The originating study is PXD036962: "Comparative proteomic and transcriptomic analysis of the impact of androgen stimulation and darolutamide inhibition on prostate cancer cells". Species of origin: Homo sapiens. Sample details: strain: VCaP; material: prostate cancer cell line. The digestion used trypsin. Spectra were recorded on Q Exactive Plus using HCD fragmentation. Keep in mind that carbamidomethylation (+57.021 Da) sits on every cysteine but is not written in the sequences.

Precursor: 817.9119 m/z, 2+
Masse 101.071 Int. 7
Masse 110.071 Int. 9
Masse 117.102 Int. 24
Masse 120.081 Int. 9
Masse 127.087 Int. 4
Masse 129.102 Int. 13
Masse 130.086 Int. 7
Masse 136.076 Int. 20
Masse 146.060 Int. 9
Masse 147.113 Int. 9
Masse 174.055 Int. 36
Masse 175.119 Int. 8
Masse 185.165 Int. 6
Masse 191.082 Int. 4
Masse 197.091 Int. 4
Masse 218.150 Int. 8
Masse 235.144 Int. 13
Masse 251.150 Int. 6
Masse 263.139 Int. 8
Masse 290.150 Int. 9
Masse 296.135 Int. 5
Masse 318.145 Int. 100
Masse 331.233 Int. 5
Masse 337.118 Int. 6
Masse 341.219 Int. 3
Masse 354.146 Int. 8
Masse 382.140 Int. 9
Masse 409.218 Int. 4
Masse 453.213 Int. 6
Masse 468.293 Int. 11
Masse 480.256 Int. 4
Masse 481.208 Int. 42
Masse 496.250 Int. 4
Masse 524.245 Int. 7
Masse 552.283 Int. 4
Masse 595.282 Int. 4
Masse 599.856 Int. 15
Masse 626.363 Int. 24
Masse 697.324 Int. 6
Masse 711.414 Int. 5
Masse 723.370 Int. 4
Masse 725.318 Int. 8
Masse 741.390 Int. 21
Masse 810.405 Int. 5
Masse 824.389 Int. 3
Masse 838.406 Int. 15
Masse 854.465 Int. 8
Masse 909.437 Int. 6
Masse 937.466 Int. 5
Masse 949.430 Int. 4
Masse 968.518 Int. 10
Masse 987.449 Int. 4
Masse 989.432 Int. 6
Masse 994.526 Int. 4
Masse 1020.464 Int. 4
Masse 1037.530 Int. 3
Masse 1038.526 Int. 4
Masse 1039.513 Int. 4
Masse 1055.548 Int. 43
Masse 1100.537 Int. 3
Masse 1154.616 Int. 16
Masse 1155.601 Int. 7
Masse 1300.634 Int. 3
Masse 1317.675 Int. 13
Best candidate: VW[Dioxidation]YVSNIDGTHIAK - highly likely
PTMs: dioxidation on W2; Chemical formula: C74H111N19O23; Precursor error: -0.5 ppm; Explained intensity: 63%; Backbone bonds with an ion: 11 of 13; Protein's organism: Homo sapiens; Neutral mass: 1633.809 Da; Order taken from the database: V1-W2, G9-T10
Labelled peaks:
Masse 101.071 Int. 7 = ?
Masse 110.071 Int. 9 = imm H
Masse 117.102 Int. 24 = ?
Masse 120.081 Int. 9 = ?
Masse 127.087 Int. 4 = ?
Masse 129.102 Int. 13 = y1-H2O
Masse 130.086 Int. 7 = y1-NH3
Masse 136.076 Int. 20 = imm Y
Masse 146.060 Int. 9 = ?
Masse 147.113 Int. 9 = y1
Masse 174.055 Int. 36 = ?
Masse 175.119 Int. 8 = ?
Masse 185.165 Int. 6 = ?
Masse 191.082 Int. 4 = ?
Masse 197.091 Int. 4 = ?
Masse 218.150 Int. 8 = y2
Masse 235.144 Int. 13 = int(YV-CO)
Masse 251.150 Int. 6 = int(HI)
Masse 263.139 Int. 8 = int(YV)
Masse 290.150 Int. 9 = a2
Masse 296.135 Int. 5 = int(GTH)
Masse 318.145 Int. 100 = b2
Masse 331.233 Int. 5 = y3
Masse 337.118 Int. 6 = ?
Masse 341.219 Int. 3 = ?
Masse 354.146 Int. 8 = int(W[Dioxidation]Y-CO)
Masse 382.140 Int. 9 = int(W[Dioxidation]Y)
Masse 409.218 Int. 4 = int(GTHI)
Masse 453.213 Int. 6 = a3
Masse 468.293 Int. 11 = y4
Masse 480.256 Int. 4 = ?
Masse 481.208 Int. 42 = b3
Masse 496.250 Int. 4 = ?
Masse 524.245 Int. 7 = ?
Masse 552.283 Int. 4 = ?
Masse 595.282 Int. 4 = ?
Masse 599.856 Int. 15 = ?
Masse 626.363 Int. 24 = y6
Masse 697.324 Int. 6 = ?
Masse 711.414 Int. 5 = ?
Masse 723.370 Int. 4 = ?
Masse 725.318 Int. 8 = ?
Masse 741.390 Int. 21 = y7
Masse 810.405 Int. 5 = ?
Masse 824.389 Int. 3 = ?
Masse 838.406 Int. 15 = ?
Masse 854.465 Int. 8 = y8
Masse 909.437 Int. 6 = ?
Masse 937.466 Int. 5 = ?
Masse 949.430 Int. 4 = ?
Masse 968.518 Int. 10 = y9
Masse 987.449 Int. 4 = ?
Masse 989.432 Int. 6 = ?
Masse 994.526 Int. 4 = ?
Masse 1020.464 Int. 4 = ?
Masse 1037.530 Int. 3 = y10-H2O
Masse 1038.526 Int. 4 = y10-NH3
Masse 1039.513 Int. 4 = ?
Masse 1055.548 Int. 43 = y10
Masse 1100.537 Int. 3 = ?
Masse 1154.616 Int. 16 = y11
Masse 1155.601 Int. 7 = ?
Masse 1300.634 Int. 3 = ?
Masse 1317.675 Int. 13 = y12